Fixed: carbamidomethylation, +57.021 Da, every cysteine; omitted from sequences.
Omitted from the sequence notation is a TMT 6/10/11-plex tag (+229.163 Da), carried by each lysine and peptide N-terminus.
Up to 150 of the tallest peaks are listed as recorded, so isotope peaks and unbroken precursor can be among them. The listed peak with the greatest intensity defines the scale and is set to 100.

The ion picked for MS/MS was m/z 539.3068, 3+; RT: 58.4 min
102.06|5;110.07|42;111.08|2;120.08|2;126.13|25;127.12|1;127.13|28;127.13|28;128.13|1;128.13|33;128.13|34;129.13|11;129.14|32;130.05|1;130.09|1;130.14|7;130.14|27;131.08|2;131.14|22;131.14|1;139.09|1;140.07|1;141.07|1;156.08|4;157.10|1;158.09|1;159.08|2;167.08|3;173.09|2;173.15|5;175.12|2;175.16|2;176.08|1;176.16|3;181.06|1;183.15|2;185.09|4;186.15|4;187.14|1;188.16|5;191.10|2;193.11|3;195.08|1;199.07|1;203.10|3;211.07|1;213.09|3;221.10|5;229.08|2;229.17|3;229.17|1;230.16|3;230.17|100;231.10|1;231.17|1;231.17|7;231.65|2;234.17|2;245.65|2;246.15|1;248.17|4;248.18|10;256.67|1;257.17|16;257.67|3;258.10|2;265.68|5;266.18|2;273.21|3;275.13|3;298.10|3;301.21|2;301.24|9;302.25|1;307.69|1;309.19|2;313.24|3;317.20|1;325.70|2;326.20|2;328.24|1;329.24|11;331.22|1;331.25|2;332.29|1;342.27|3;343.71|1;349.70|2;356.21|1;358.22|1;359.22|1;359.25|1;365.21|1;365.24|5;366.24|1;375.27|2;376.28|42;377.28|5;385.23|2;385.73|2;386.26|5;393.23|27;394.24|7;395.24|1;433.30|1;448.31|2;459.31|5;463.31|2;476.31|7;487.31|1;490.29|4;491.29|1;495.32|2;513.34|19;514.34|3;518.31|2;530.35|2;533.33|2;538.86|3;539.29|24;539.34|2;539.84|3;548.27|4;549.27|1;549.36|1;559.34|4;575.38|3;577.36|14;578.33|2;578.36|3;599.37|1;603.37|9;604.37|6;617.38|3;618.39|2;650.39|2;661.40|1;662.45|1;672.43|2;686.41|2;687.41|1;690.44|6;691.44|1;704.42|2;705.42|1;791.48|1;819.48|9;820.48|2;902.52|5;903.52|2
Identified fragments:
376.28	y1 +K
513.34	y2 +H
257.17	y2 2+
650.39	y3 +H
325.70	y3 2+
329.24	b1 +V
476.31	b2 +F
577.36	b3 +T
690.44	b4 +I
819.48	b5 +E
359.25	y1-NH3
495.32	y2-H2O
559.34	b3-H2O
672.43	b4-H2O
902.52	b6-CH4SO
301.24	a1
448.31	a2
549.36	a3
662.45	a4
791.48	a5
102.06	imm E
110.07	imm H
120.08	imm F
230.17	tag ion
126.13	tag reporter
127.12	tag reporter
127.13	tag reporter
127.13	tag reporter
128.13	tag reporter
128.13	tag reporter
128.13	tag reporter
129.13	tag reporter
129.14	tag reporter
130.14	tag reporter
130.14	tag reporter
131.14	tag reporter
131.14	tag reporter
111.08	imm H M+1
231.17	tag ion M+1
257.67	y2 2+ M+1
302.25	a1 M+1
326.20	y3 2+ M+1
377.28	y1 M+1
514.34	y2 M+1
578.36	b3 M+1
691.44	b4 M+1
820.48	b5 M+1
903.52	b6-CH4SO M+1
Candidate: VFTIEM(+15.99)HHK (confidence 0.99)
Mods: oxidation on M6; Elemental formula: C68[13C]8H120N16[15N]2O18S; Intensity explained: 68%; Backbone bonds with an ion: 8 of 8; Measured neutral mass: 1614.899 Da

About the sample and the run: Species sampled: Emiliania huxleyi. Proteins were proteolysed with trypsin. Spectra from Q Exactive HF, fragmentation method HCD.